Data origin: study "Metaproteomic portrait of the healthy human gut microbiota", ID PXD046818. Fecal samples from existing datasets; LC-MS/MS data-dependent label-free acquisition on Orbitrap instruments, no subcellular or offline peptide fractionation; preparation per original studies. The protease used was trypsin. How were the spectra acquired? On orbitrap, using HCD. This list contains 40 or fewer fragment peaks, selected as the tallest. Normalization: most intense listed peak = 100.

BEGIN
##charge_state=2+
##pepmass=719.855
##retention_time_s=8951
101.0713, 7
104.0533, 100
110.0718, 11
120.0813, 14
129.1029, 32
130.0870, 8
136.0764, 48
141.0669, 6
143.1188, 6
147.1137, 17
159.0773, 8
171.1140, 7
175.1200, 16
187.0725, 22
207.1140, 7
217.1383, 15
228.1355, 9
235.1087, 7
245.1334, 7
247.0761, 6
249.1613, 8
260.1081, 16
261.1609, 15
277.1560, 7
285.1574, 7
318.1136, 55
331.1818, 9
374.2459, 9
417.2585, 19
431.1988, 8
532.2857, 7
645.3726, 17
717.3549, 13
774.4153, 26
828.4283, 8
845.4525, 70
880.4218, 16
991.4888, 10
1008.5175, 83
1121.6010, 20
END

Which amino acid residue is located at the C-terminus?
K = lysine.

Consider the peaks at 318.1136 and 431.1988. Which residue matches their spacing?
The gap amounts to 113.0852; the matching residue is leucine or isoleucine (L/I) at residue mass 113.0841.

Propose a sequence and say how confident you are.
ADMLYAEIDRNK (high)

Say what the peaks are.
immonium M 104.0533, y1-H2O 129.1029, y1-NH3 130.0870, immonium Y 136.0764, y1 147.1137, a2 159.0773, b2 187.0725, int YA-CO 207.1140, int ML-CO 217.1383, int YA 235.1087, int ML 245.1334, int DM 247.0761, int LY-CO 249.1613, int LY 277.1560, b3 318.1136, y3 417.2585, b4 431.1988, y4 532.2857, y5 645.3726, y6 774.4153, y7-NH3 828.4283, y7 845.4525, y8-NH3 991.4888, y8 1008.5175, y9 1121.6010